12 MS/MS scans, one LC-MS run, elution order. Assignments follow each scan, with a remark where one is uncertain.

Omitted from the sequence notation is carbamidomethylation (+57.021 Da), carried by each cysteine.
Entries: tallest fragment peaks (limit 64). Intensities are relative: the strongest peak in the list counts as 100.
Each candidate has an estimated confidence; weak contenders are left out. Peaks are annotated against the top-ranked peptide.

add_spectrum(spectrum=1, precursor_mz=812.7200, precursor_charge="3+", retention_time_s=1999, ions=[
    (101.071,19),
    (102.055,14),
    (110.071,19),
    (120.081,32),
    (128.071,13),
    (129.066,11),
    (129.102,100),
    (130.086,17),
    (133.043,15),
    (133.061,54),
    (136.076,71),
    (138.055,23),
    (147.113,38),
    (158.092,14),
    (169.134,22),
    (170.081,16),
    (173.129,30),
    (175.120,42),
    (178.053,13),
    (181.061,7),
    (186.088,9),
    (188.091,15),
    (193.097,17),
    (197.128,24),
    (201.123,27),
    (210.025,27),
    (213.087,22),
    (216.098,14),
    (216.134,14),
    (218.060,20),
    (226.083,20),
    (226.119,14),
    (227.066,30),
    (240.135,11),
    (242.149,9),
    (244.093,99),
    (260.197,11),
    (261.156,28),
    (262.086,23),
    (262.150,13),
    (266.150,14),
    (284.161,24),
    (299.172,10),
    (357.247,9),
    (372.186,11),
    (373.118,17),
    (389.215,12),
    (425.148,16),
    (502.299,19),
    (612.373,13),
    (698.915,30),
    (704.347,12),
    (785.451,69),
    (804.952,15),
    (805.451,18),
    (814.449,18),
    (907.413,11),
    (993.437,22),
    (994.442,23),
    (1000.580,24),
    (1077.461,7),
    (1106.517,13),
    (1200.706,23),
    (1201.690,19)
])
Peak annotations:
y(1) +K 147.11
y(2) +N 261.16
y(3) +Q 389.22
y(4) +L 502.30
y(7) +PSV 785.45
y(9) +SK 1000.58
y(11) +SL 1200.71
y(13)²⁺ +PV 698.92
y(15)²⁺ +PD 804.95
b(2) +DQ 244.09
y(1)-H2O 129.10
y(1)-NH3 130.09
y(3)-NH3 372.19
b(2)-H2O 226.08
b(2)-NH3 227.07
a(2) 216.10
int(PVS-H2O) 266.15
int(PVS) 284.16
int(CPD) 373.12
int(YNM(+15.99)) 425.15
int(PVSLSK) 612.37
imm. Q 101.07
imm. C(cam) 133.04
imm. Y 136.08
y(15)²⁺+i 805.45
Possible sequences:
1) DQYNM(+15.99)CPDPVSLSKPSVLQNK | 0.99
Formula: C103H166N28O36S2
Precursor error: -3.3 ppm
Measured neutral mass: 2435.138 Da

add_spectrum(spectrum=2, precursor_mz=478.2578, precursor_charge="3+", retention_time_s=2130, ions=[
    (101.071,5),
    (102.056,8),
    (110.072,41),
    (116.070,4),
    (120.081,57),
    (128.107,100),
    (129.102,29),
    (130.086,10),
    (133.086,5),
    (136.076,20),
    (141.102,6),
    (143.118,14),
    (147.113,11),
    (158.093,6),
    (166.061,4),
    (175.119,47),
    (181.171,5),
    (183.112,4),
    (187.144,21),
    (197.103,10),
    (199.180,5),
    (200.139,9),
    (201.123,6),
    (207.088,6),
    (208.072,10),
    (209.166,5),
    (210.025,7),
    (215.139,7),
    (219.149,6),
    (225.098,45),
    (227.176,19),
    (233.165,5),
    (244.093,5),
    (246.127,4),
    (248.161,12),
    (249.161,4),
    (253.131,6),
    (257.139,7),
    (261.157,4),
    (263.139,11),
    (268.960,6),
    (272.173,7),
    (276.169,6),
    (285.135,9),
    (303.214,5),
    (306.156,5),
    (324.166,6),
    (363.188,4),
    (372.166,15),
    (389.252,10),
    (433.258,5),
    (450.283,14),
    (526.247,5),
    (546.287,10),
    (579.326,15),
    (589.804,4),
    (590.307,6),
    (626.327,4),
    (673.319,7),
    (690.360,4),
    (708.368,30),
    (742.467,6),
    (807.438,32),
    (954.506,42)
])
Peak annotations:
y(1) +R 175.12
y(2) +K 303.21
y(3) +F 450.28
y(4) +E 579.33
y(5) +E 708.37
y(6) +V 807.44
y(7) +F 954.51
y(8)²⁺ +H 546.29
y(9)²⁺ +S 589.80
b(5) 626.33
y(1)-NH3 158.09
y(3)-NH3 433.26
y(5)-H2O 690.36
a(1) 128.11
a(2) 227.18
int(SH-CO) 197.10
int(SH-H2O) 207.09
int(SH) 225.10
int(HF-CO) 257.14
int(FK) 276.17
int(HF) 285.14
int(VSH-H2O) 306.16
int(VSH) 324.17
int(SHF) 372.17
imm. E 102.06
imm. H 110.07
imm. F 120.08
y(9)²⁺+i 590.31
Possible sequences:
1) (+42.01)-LVSHFVEEFKR | 0.99
Formula: C67H101N17O18
Precursor error: +0.4 ppm
Measured neutral mass: 1431.752 Da

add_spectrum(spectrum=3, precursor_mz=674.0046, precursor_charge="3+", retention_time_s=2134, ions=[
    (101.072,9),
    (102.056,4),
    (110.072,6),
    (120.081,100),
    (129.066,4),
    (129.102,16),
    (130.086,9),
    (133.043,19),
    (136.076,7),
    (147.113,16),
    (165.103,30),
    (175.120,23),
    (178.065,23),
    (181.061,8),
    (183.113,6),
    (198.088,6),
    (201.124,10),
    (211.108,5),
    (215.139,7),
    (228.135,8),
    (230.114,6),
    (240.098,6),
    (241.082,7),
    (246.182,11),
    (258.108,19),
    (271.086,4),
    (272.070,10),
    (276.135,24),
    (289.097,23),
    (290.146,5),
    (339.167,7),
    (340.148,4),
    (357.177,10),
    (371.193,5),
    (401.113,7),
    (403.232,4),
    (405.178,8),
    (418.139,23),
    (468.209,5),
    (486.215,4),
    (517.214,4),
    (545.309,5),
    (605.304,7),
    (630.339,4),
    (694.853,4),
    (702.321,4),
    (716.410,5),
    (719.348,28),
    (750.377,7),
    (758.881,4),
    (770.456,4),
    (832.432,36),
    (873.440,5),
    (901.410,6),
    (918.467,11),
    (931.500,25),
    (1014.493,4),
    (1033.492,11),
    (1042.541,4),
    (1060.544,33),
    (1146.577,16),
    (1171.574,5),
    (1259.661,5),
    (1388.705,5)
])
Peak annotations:
y(1) +K 147.11
y(2) +V 246.18
y(6) 716.41
y(8) +SD 918.47
y(9) +D 1033.49
y(10) +L 1146.58
y(11) +I 1259.66
y(11)²⁺ 630.34
y(12) +E 1388.71
y(12)²⁺ 694.85
y(13)²⁺ +Q 758.88
b(2) +FQ 276.14
b(3) +E 405.18
y(1)-H2O 129.10
y(1)-NH3 130.09
y(13)-NH3²⁺ 750.38
b(10)-H2O 1171.57
int(QEV-H2O) 339.17
int(QEV) 357.18
int(QEI) 371.19
imm. Q 101.07
imm. E 102.06
imm. F 120.08
Possible sequences:
1) FQEVQEILDSDRGQEVK | 0.99
Formula: C86H138N24O32
Precursor error: +0.5 ppm
Measured neutral mass: 2018.992 Da

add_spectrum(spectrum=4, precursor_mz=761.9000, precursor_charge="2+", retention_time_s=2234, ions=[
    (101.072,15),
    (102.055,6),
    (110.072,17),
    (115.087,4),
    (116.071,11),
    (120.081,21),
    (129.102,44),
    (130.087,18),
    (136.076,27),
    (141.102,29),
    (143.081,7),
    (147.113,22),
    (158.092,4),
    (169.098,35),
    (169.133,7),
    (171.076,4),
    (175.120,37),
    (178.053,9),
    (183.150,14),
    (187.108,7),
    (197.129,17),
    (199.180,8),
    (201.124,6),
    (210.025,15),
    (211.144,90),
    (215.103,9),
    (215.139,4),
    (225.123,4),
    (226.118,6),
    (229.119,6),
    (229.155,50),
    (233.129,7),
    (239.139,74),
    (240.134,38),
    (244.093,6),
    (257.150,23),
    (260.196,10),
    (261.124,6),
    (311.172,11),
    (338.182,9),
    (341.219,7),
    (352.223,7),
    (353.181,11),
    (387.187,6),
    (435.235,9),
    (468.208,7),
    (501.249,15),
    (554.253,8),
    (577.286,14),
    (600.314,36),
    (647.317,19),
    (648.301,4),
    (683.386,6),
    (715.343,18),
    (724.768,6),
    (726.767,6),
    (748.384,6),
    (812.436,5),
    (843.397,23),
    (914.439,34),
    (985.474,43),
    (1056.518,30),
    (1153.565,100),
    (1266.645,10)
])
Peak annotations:
y(1) +R 175.12
y(2) +Y 338.18
y(3) +Y 501.25
y(4) +V 600.31
y(5) +D 715.34
y(6) +Q 843.40
y(7) +A 914.44
y(8) +A 985.47
y(9) +A 1056.52
y(10) +P 1153.57
y(10)²⁺ 577.29
y(11) +L 1266.65
b(2) +(+42.01)-TI 257.15
y(1)-NH3 158.09
b(2)-H2O 239.14
b(3)-H2O 352.22
a(1) 116.07
a(2) 229.16
int(AA-CO) 115.09
int(PA-CO) 141.10
int(AA) 143.08
int(PA) 169.10
int(LP-CO) 183.15
int(DV-CO) 187.11
int(LP) 211.14
int(DV) 215.10
int(PAA) 240.13
int(QD) 244.09
int(PAAA) 311.17
int(PAAAQD) 554.25
imm. Q 101.07
imm. Y 136.08
Possible sequences:
1) (+42.01)-TILPAAAQDVYYR | 0.99
Formula: C70H107N17O21
Precursor error: +1.8 ppm
Measured neutral mass: 1521.785 Da

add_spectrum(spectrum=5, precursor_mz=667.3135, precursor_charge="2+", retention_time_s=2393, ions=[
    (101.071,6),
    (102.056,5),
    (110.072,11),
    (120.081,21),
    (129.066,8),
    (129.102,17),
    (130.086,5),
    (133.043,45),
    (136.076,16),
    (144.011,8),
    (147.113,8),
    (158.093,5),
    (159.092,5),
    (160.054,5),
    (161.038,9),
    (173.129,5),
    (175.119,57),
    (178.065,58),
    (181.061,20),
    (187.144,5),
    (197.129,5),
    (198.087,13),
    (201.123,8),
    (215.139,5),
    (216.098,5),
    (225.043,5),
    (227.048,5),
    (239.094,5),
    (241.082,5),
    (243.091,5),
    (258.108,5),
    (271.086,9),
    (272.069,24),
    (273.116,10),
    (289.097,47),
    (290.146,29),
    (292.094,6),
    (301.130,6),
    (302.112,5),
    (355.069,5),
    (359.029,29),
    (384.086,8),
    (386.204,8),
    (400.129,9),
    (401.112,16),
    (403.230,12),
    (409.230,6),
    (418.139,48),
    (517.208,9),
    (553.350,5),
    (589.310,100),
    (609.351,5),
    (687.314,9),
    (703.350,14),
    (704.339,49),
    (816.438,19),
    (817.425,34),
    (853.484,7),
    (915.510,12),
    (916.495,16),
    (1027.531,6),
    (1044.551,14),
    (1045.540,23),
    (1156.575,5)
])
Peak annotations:
y(1) +R 175.12
y(2) +D 290.15
y(3) +L 403.23
y(4) +W 589.31
y(5) +N(+0.98) 704.34
y(6) +I 817.43
y(7) +V 916.50
y(8) +E 1045.54
b(2) +CQ 289.10
b(3) +E 418.14
b(4) +V 517.21
y(1)-NH3 158.09
y(2)-NH3 273.12
y(3)-NH3 386.20
y(5)-NH3 687.31
y(8)-H2O 1027.53
b(2)-H2O 271.09
b(2)-NH3 272.07
b(3)-H2O 400.13
b(3)-NH3 401.11
a(1) 133.04
int(QE) 258.11
int(N(+0.98)W) 302.11
imm. Q 101.07
imm. E 102.06
imm. W 159.09
Possible sequences:
1) CQEVIN(+0.98)WLDR | 0.99
Formula: C57H88N16O19S
Precursor error: -0.6 ppm
Measured neutral mass: 1332.612 Da

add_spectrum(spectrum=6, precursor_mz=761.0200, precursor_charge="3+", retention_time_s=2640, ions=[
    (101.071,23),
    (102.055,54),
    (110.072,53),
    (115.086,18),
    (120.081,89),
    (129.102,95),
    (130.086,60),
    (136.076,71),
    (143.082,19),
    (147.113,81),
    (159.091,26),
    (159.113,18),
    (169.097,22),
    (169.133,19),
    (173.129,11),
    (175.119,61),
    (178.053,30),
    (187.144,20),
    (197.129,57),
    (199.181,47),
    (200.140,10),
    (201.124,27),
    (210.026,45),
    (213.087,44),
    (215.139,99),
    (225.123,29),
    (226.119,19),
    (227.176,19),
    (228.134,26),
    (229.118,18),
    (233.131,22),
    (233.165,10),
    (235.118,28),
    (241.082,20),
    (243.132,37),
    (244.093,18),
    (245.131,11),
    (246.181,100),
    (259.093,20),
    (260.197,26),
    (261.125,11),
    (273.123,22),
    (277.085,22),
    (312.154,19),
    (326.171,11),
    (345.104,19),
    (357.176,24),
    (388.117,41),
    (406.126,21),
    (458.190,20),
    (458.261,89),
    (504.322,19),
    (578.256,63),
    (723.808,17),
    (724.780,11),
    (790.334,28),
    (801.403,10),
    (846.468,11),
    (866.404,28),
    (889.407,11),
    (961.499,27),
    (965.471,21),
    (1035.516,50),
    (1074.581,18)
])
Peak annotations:
y(1) +K 147.11
y(2) +V 246.18
y(4) +PD 458.26
y(7) +IDD 801.40
y(9) +PH 1035.52
b(2) +EL 243.13
y(1)-H2O 129.10
y(1)-NH3 130.09
b(2)-H2O 225.12
a(1) 102.06
a(2) 215.14
int(PDV) 312.15
int(IEN) 357.18
int(EEM(+15.99)-H2O) 388.12
int(EEM(+15.99)) 406.13
int(PHIDD) 578.26
imm. H 110.07
Possible sequences:
1) ELEEM(+15.99)IENLEPHIDDPDVK | 0.90
Formula: C97H153N23O38S
Precursor error: -3.8 ppm
Measured neutral mass: 2280.038 Da

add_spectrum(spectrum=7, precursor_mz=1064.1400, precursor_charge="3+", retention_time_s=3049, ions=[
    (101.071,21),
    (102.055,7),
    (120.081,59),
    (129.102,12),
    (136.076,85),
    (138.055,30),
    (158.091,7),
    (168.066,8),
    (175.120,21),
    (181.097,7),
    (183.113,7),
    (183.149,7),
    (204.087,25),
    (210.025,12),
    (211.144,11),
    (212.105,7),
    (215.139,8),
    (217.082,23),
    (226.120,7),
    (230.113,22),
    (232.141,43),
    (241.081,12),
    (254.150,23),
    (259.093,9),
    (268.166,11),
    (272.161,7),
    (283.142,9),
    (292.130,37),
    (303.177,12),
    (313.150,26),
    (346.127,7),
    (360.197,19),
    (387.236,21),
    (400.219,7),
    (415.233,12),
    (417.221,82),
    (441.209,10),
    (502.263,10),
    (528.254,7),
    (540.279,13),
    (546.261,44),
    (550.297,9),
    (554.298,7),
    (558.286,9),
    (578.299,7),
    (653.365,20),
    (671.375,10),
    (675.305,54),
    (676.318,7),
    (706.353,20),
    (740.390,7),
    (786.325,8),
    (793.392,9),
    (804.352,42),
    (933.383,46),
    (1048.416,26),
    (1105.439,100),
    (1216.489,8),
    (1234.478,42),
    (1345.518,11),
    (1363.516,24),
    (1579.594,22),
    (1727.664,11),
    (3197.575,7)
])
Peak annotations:
y(1) +R 175.12
y(2) +G 232.14
y(3) +A 303.18
y(4) +G 360.20
y(5) +G 417.22
y(6) +E 546.26
y(7) +E 675.31
y(8) +E 804.35
y(9) +E 933.38
y(10) +D 1048.42
y(11) +G 1105.44
y(12) +E 1234.48
y(13) +E 1363.52
y(15) +SE 1579.59
b(3) +ISA 272.16
b(7) 671.38
y(1)-NH3 158.09
y(6)-H2O 528.25
y(8)-H2O 786.33
y(13)-H2O 1345.52
b(2)-H2O 183.11
b(3)-H2O 254.15
b(6)-H2O 554.30
b(7)-H2O 653.37
b(8)-H2O 740.39
int(PL-CO) 183.15
int(PL) 211.14
int(TQ-H2O) 212.11
int(SE) 217.08
int(TQ) 230.11
int(EE-H2O) 241.08
int(EE) 259.09
int(PLG) 268.17
int(YQ) 292.13
int(SEE) 346.13
int(ATQV) 400.22
int(PLGF) 415.23
int(PLGFY) 578.30
int(PLGFYQ) 706.35
imm. Q 101.07
imm. E 102.06
imm. F 120.08
imm. Y 136.08
Possible sequences:
1) ISAATQVSPLGFYQFSEEEGDEEEEGGAGR isolated at M+1 | 0.60
2) ISAATQVSPLGFYQ(+0.98)FSEEEGDEEEEGGAGR | 0.25
A deamidated peptide is hard to tell from a heavier isotope of the unmodified one.
Measured neutral mass: 3189.398 Da (M+1 peak)

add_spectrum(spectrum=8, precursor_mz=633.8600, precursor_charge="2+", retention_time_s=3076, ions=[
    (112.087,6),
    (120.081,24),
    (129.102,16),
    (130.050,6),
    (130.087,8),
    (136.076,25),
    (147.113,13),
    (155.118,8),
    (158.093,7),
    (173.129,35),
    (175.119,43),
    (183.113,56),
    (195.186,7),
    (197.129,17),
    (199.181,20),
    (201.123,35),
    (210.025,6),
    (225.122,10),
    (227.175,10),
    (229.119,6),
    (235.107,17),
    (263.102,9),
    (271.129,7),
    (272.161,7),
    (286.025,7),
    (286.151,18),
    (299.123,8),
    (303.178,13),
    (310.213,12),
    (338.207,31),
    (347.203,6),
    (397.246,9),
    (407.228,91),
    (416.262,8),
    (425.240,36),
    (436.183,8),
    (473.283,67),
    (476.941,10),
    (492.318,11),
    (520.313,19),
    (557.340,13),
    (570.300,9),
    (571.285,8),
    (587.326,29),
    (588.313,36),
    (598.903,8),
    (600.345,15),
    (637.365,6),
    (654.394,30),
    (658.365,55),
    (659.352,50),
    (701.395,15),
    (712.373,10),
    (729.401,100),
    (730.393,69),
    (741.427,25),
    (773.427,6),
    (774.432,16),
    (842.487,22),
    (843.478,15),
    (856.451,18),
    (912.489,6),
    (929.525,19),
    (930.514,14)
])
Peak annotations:
y(1) +R 175.12
y(2) +Q 303.18
y(3) +I 416.26
y(4) +G 473.28
y(5) +N 587.33
y(6) +A 658.37
y(7) +A 729.40
y(8) +L 842.49
y(9) +S 929.53
b(2) +(-17.03)-QL 225.12
b(3) +L 338.21
b(4) +S 425.24
y(1)-NH3 158.09
y(2)-NH3 286.15
y(5)-NH3 570.30
y(7)-NH3 712.37
y(9)-NH3 912.49
b(4)-H2O 407.23
b(5)-H2O 520.31
a(2) 197.13
a(3) 310.21
a(4) 397.25
int(LS-CO) 173.13
int(LS-H2O) 183.11
int(LL-CO) 199.18
int(LS) 201.12
int(LL) 227.18
int(SLA) 272.16
imm. R-NH3 112.09
Possible sequences:
1) (-17.03)-QLLSLAANGIQR | 0.99
Formula: C55H95N17O17
Precursor error: -2.9 ppm
Measured neutral mass: 1265.705 Da

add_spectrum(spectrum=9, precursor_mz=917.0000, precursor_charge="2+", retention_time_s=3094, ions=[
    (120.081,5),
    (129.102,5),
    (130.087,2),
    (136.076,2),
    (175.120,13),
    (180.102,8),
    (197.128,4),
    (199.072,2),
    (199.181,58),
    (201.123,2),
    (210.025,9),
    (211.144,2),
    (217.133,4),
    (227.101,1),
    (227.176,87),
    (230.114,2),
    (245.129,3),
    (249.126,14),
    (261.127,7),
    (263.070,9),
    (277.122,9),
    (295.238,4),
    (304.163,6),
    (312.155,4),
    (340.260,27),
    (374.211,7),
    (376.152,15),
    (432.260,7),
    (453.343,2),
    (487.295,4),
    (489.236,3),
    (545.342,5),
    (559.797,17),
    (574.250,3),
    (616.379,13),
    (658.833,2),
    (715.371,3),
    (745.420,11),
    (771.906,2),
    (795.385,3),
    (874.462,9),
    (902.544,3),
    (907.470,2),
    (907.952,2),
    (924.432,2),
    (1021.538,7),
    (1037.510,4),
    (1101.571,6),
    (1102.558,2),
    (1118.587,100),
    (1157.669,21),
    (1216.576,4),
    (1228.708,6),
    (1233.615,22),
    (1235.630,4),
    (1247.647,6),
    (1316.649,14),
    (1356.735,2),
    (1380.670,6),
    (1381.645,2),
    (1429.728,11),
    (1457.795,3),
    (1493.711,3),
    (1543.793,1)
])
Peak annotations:
y(1) +R 175.12
y(2) +E 304.16
y(3) +K 432.26
y(4) +L 545.34
y(5) +A 616.38
y(6) +E 745.42
y(7) +E 874.46
y(8) +F 1021.54
y(9) +P 1118.59
y(9)²⁺ 559.80
y(10) +D 1233.62
b(2) +LI 227.18
b(3) +I 340.26
b(4) +L 453.34
y(9)-NH3 1101.57
y(10)-NH3 1216.58
y(11)-CH4SO 1316.65
y(12)-CH4SO 1429.73
a(2) 199.18
int(PF-CO) 217.13
int(PF) 245.13
int(LM(+15.99)) 261.13
int(M(+15.99)D) 263.07
int(ILM(+15.99)) 374.21
int(LM(+15.99)D) 376.15
int(IILM(+15.99)) 487.30
int(ILM(+15.99)D) 489.24
int(PFEEA) 574.25
imm. F 120.08
Possible sequences:
1) LIILM(+15.99)DPFEEALKER | 0.90
Formula: C83H137N19O25S
Precursor error: +5.5 ppm
Measured neutral mass: 1831.985 Da

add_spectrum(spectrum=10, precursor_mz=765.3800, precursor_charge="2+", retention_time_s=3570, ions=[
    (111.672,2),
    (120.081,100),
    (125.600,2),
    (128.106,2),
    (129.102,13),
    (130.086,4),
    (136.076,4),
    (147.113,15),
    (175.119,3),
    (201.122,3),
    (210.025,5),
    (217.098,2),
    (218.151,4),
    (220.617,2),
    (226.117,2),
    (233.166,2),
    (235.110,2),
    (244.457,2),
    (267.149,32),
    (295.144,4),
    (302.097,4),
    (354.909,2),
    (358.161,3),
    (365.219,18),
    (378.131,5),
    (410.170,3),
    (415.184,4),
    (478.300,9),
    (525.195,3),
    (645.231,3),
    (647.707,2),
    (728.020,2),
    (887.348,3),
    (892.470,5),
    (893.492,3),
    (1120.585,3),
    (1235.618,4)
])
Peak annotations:
y(1) +K 147.11
y(2) +A 218.15
y(3) +F 365.22
y(4) +L 478.30
y(8) 892.47
y(10) +DL 1120.59
y(11) +D 1235.62
b(2) +FF 295.14
b(3) +D 410.17
b(4) +D 525.20
y(1)-H2O 129.10
y(1)-NH3 130.09
y(2)-NH3 201.12
a(2) 267.15
int(GDE) 302.10
int(DEL) 358.16
int(FDD) 378.13
int(LGDE) 415.18
imm. F 120.08
Possible sequences:
1) FFDDLGDELLFAK | 0.99
Formula: C73H104N14O22
Precursor error: +0.3 ppm
Measured neutral mass: 1528.745 Da

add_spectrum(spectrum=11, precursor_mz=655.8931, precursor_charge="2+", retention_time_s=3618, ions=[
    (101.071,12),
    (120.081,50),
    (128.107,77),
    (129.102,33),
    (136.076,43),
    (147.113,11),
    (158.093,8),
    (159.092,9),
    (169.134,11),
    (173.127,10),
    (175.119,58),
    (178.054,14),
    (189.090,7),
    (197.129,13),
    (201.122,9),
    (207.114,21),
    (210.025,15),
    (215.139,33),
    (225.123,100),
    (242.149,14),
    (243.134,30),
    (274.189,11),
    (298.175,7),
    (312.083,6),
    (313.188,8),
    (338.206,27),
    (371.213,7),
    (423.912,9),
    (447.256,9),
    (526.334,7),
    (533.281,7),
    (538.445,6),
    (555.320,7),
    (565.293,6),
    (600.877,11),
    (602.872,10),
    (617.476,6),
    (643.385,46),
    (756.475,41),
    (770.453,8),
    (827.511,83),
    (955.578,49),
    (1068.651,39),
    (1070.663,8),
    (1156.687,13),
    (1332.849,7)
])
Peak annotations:
y(1) +R 175.12
y(2) +V 274.19
y(5) +QQL 643.39
y(6) +I 756.48
y(7) +A 827.51
y(8) +Q 955.58
y(9) +L 1068.65
b(2) +(+42.01)-IS 243.13
b(5) +LQA 555.32
y(1)-NH3 158.09
b(2)-H2O 225.12
b(3)-H2O 338.21
a(1) 128.11
a(2) 215.14
int(SL-CO) 173.13
int(SL) 201.12
int(LQ) 242.15
int(LQA) 313.19
imm. Q 101.07
Possible sequences:
1) (+42.01)-ISLQAIQQLVR | 0.99
Formula: C58H103N17O17
Precursor error: -0.1 ppm
Measured neutral mass: 1309.772 Da

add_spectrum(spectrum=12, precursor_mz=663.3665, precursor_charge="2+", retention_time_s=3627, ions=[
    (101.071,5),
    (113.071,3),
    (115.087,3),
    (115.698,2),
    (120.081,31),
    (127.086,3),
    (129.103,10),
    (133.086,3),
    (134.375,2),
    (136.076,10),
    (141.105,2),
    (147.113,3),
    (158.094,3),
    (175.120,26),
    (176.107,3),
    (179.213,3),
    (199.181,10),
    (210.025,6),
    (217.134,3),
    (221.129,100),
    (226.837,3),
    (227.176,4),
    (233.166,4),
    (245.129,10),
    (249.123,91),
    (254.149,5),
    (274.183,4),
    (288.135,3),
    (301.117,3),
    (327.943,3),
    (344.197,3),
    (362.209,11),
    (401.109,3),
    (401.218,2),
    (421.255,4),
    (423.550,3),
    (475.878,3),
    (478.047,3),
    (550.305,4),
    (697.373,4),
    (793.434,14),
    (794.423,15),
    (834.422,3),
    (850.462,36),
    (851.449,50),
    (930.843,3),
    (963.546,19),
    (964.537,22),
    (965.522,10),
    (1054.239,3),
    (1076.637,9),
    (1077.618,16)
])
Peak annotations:
y(1) +R 175.12
y(2) +V 274.18
y(3) +F 421.26
y(4) +Q(+0.98) 550.31
y(5) +F 697.37
y(6) +P 794.42
y(7) +G 851.45
y(8) +L 964.54
y(9) +L 1077.62
b(2) +TF 249.12
b(3) +L 362.21
y(1)-NH3 158.09
y(7)-NH3 834.42
b(3)-H2O 344.20
a(2) 221.13
int(LL-CO) 199.18
int(PF-CO) 217.13
int(LL) 227.18
int(PF) 245.13
imm. F 120.08
Possible sequences:
1) TFLLGPFQ(+0.98)FVR | 0.99
Formula: C66H96N14O15
Precursor error: +0.4 ppm
Measured neutral mass: 1324.718 Da

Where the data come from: The sample is from Homo sapiens. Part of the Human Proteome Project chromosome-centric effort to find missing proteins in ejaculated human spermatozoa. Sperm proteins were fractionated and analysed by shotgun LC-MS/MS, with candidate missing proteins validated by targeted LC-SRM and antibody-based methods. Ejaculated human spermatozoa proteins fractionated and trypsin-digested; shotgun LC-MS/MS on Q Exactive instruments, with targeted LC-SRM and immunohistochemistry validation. Proteins were digested with trypsin. For these spectra the fragmentation method was HCD.